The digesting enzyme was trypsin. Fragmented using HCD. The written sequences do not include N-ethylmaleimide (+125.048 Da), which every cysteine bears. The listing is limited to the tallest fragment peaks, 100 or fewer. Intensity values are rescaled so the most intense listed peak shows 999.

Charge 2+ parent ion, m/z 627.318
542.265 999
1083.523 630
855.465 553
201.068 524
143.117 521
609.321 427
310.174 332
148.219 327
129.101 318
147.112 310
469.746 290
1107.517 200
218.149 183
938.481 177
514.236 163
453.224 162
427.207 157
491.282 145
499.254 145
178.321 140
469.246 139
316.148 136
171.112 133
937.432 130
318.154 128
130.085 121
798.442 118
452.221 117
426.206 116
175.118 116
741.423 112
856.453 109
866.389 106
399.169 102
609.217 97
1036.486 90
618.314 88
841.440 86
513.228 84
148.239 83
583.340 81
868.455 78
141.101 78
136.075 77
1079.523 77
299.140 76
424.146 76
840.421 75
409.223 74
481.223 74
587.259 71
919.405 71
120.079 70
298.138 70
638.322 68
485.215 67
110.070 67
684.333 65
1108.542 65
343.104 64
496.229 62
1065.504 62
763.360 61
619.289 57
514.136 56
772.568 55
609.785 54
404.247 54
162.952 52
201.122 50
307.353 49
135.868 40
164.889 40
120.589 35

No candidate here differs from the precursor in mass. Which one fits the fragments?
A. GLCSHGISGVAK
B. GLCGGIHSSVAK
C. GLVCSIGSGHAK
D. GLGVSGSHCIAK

Choose B, GLCGGIHSSVAK.

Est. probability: 0.99
Annotated peaks: 110.070 imm H, 129.101 y1-H2O, 130.085 y1-NH3, 143.117 a2, 147.112 y1, 171.112 b2, 201.122 y2-NH3, 218.149 y2, 343.104 internal CGG, 399.169 b3, 404.247 y4, 491.282 y5, 542.265 y10++, 618.314 prec-H2O++, 741.423 y7, 763.360 b7, 798.442 y8, 855.465 y9, 919.405 b9-H2O, 1036.486 b10, 1065.504 y10-H2O, 1079.523 a11, 1083.523 y10, 1107.517 b11